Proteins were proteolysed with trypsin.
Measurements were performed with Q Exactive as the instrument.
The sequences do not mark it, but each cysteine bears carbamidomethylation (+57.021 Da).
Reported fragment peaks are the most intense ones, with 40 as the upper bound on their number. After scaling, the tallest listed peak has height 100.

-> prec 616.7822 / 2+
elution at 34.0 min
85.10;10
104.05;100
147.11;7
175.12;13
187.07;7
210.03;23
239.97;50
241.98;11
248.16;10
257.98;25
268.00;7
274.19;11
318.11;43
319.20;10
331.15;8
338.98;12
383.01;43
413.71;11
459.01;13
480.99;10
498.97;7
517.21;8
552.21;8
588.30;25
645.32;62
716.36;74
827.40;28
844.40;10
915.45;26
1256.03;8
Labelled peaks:
y1: 147.11
y2: 248.16
y3: 319.20
y6: 588.30
y7: 645.32
y8: 716.36
y9: 844.40
y10: 915.45
b2: 187.07
b3: 318.11
b5: 517.21
y9-NH3: 827.40
y9-H2O 2+: 413.71
M immonium: 104.05
Ranked matches: {"ADMAQAGGPDATK": "99%"}
Mods: none
Bonds covered: 9 of 12
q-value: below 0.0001